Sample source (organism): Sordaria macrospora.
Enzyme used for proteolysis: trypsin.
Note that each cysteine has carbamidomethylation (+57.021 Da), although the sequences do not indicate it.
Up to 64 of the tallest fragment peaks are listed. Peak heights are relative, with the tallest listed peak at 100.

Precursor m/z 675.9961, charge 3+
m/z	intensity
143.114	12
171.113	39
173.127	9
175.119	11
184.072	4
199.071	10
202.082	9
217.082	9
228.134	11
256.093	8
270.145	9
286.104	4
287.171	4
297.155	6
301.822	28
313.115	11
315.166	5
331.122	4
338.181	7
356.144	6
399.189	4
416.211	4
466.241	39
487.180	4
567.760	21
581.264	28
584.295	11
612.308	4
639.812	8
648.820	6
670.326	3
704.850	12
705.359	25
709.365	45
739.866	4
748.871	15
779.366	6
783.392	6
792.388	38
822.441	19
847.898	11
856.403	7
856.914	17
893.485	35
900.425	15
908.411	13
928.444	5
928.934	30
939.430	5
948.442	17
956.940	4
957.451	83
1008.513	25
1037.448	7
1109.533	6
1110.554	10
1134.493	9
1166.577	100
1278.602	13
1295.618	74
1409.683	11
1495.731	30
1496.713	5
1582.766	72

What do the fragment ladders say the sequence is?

For the precursor at m/z 675.9961 in charge state 3+, the neutral mass is 2024.966 Da.

y ladder as read from the C-terminus, with water plus a proton (19.018) as the base:
y1 175.119: +156.101 = R
y2 338.181: +163.062 = Y
y3 466.241: +128.060 = Q
y4 581.264: +115.023 = D
y5 709.365: +128.101 = K
y6 822.441: +113.076 = L/I
y7 893.485: +71.044 = A
y8 1008.513: +115.028 = D
y10 1166.577: +158.064 = a mass that would fit A + S, or G + T
y11 1295.618: +129.041 = E
y13 1495.731: +200.113 = a mass that would fit L/I + S, or T + V
y14 1582.766: +87.035 = S
Last y -> MH+ (whole peptide): 443.21 = a gap, not read here

Here is the b series, read from the N-terminus and starting from a proton (1.007):
b2 171.113: +170.106 = a mass that would fit A + V, or G + L/I
b3 228.134: +57.021 = G
b4 315.166: +87.032 = S

b 315.166 plus y 1582.766 differs from the neutral mass plus two protons by 129.05 = E

Putting the steps together: [gap 170.106]GSES[gap 200.113]E[gap 158.064]DALKDQYR. This is not a full sequence. L is written for L/I.

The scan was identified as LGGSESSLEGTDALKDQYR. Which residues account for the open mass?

170.106: LG, 170.106 by calculation
200.113: SL, 200.116 by calculation
158.064: GT, 158.069 by calculation
Calculated mass 2024.965 Da; observed 2024.966 Da.

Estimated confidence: firm, 99%
Annotation: b2 171.113, y1 175.119, int GGS-18 184.072, int SE-18 199.071, int GGS 202.082, int SE 217.082, b3 228.134, a4 287.171, b4-18 297.155, b4 315.166, int GGSE 331.122, y2 338.181, y3 466.241, y4 581.264, y11-17(2+) 639.812, p-17(3+) 670.326, y12(2+) 704.850, y5 709.365, y13-17(2+) 739.866, y6 822.441, y15-17(2+) 847.898, y15(2+) 856.403, y7 893.485, y17(2+) 928.444, y18-17(2+) 948.442, y18(2+) 956.940, y8 1008.513, y10 1166.577, y11-17 1278.602, y11 1295.618, y13 1495.731, y14 1582.766